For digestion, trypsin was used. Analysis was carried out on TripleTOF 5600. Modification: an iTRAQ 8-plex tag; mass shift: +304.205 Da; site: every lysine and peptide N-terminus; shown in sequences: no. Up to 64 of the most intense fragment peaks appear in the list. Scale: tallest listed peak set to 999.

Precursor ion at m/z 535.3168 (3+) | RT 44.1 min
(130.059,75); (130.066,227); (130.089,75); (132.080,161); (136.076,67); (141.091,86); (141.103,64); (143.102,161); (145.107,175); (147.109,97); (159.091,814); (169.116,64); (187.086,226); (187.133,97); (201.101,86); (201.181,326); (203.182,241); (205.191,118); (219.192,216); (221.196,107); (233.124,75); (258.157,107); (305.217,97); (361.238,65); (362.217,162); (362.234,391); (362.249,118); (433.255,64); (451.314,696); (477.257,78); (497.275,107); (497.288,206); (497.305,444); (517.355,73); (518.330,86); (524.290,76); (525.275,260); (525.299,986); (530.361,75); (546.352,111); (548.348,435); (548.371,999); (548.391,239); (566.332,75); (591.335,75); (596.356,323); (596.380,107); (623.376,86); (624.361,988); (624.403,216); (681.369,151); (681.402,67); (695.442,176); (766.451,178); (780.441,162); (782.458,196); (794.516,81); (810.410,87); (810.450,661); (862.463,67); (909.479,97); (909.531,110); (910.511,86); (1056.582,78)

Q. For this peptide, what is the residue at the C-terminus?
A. Lysine, K.

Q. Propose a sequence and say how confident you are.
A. GYVWVFPK
Confidence: 99%

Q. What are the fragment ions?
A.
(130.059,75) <?>; (130.066,227) <?>; (130.089,75) <?>; (132.080,161) <?>; (136.076,67) <imm Y>; (141.091,86) <?>; (141.103,64) <?>; (143.102,161) <?>; (145.107,175) <?>; (147.109,97) <?>; (159.091,814) <imm W>; (169.116,64) <?>; (187.086,226) <?>; (187.133,97) <?>; (201.101,86) <?>; (201.181,326) <?>; (203.182,241) <?>; (205.191,118) <?>; (219.192,216) <?>; (221.196,107) <?>; (233.124,75) <?>; (258.157,107) <?>; (305.217,97) <tag ion>; (361.238,65) <?>; (362.217,162) <?>; (362.234,391) <b1>; (362.249,118) <?>; (433.255,64) <?>; (451.314,696) <y1>; (477.257,78) <?>; (497.275,107) <?>; (497.288,206) <?>; (497.305,444) <a2>; (517.355,73) <?>; (518.330,86) <?>; (524.290,76) <?>; (525.275,260) <?>; (525.299,986) <b2>; (530.361,75) <y2-H2O>; (546.352,111) <?>; (548.348,435) <?>; (548.371,999) <y2>; (548.391,239) <?>; (566.332,75) <?>; (591.335,75) <?>; (596.356,323) <?>; (596.380,107) <a3>; (623.376,86) <?>; (624.361,988) <b3>; (624.403,216) <?>; (681.369,151) <?>; (681.402,67) <?>; (695.442,176) <y3>; (766.451,178) <?>; (780.441,162) <?>; (782.458,196) <a4>; (794.516,81) <y4>; (810.410,87) <?>; (810.450,661) <b4>; (862.463,67) <?>; (909.479,97) <?>; (909.531,110) <b5>; (910.511,86) <?>; (1056.582,78) <b6>

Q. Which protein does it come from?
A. Digeranylgeranylglycerophospholipid reductase (TEU_06540, A0A097QU82), residues 205 to 212.

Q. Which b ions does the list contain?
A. b1, b2, b3, b4, b5 and b6.